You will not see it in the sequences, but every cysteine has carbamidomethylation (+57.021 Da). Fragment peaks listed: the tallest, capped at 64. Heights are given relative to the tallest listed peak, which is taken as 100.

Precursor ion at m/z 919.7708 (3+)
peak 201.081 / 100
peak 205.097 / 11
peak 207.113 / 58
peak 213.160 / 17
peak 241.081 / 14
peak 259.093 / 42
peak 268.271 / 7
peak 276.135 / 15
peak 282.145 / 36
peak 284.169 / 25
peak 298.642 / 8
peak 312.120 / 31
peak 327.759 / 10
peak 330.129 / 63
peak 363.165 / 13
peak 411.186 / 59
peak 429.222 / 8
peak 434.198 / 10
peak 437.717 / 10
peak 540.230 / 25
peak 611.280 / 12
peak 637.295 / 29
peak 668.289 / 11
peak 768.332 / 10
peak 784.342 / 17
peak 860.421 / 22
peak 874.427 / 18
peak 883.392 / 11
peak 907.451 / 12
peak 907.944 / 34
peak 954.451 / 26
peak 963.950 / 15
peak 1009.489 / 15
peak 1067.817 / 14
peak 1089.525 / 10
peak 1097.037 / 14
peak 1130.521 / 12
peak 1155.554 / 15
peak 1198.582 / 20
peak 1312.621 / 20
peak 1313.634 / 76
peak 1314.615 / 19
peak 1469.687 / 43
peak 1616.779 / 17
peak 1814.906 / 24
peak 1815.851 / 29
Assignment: SFQAMDFAPRPEDVIVAVM(ox)GMTGSGK
Posterior probability: 90%
PTMs: oxidation on M19; Formula: C119H189N31O38S3; Mass error: -2.4 ppm; Matched intensity: 17%; Bond coverage: 8 of 25; From protein: G domain-containing protein (SMACR_06945, A0A8S8ZGE2); Location: 7-32
Annotation: 207.113 is a2; 363.165 is b3; 434.198 is b4; 637.295 is y7; 784.342 is y8; 883.392 is y9; 954.451 is y10; 1089.525 is b20(2+); 1097.037 is y21(2+)

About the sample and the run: The analysed material came from Sordaria macrospora. Recorded for this sample: strain: R19027 (wild type); genotype: wild type; genome: PRJNA391581; material: mycelium; time: 7 days; medium: BMM liquid medium; method: trypsin digestion, pH 8. Digestion protease: trypsin.